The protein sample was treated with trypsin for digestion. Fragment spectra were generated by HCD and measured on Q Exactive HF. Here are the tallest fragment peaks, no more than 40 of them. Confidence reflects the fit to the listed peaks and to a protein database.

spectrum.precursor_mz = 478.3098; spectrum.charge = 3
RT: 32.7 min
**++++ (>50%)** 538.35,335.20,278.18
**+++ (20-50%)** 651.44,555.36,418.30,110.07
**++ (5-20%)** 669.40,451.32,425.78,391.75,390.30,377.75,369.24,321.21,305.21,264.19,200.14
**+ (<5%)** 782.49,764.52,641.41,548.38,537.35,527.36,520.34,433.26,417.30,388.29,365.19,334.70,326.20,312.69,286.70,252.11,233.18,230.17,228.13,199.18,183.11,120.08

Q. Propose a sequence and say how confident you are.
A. [TMTpro]-LHNLISK[TMTpro] (confidence 99%)

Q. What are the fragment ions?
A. 451.32 is y1 | 538.35 is y2 | 651.44 is y3 | 764.52 is y4 | 418.30 is b1 | 555.36 is b2 | 278.18 is b2 2+ | 669.40 is b3 | 335.20 is b3 2+ | 782.49 is b4 | 391.75 is b4 2+ | 520.34 is y2-H2O | 537.35 is b2-H2O | 326.20 is b3-H2O 2+ | 390.30 is a1 | 527.36 is a2 | 641.41 is a3 | 200.14 is internal-NL-CO | 228.13 is internal-NL | 252.11 is internal-HN | 365.19 is internal-HNL | 110.07 is immonium H | 305.21 is whole tag

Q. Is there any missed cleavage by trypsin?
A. Count: 0.

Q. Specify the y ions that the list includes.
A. y1, y2, y3 and y4.

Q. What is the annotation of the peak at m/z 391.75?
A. m/z 391.75 = b4 2+; the first 4 residues (LHNL), charge 2+.